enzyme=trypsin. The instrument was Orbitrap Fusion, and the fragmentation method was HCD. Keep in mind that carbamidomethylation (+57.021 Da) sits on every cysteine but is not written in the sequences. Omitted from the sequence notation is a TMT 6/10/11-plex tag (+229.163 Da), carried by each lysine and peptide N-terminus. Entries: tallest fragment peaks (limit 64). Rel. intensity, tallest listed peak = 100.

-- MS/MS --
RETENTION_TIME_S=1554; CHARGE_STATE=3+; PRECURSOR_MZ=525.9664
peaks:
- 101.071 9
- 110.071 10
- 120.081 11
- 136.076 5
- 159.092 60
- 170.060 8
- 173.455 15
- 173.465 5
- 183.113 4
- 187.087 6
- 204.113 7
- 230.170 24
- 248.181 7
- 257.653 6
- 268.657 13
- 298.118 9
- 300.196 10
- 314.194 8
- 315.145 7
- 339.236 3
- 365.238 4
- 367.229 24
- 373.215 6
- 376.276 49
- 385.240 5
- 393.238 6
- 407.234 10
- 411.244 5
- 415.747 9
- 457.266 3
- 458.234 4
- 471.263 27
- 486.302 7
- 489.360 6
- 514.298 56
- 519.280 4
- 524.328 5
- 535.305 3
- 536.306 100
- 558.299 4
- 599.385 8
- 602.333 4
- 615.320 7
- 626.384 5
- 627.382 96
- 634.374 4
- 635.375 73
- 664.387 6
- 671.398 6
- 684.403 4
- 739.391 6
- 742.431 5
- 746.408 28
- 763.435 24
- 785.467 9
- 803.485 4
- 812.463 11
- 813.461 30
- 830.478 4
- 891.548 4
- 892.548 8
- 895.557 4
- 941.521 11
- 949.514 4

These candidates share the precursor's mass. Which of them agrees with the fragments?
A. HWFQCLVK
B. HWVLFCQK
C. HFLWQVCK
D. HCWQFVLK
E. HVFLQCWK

HFLWQVCK, labeled C.

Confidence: very high, 99%
What each peak is: y2 536.306, b3 627.382, y3 635.375, imm W 159.092, b2 514.298, y1 376.276, b4 813.461, y4-17 746.408, b5^2 471.263, b1 367.229, cleaved tag 230.170, y4 763.435, y2^2 268.657, b5 941.521, imm F 120.081, imm H 110.071, b4^2 407.234, imm Q 101.071, a4 785.467, a3 599.385, b3^2 314.194, a2 486.302, int. WQ 315.145, b2^2 257.653, y5 949.514, y2-17 519.280, a1 339.236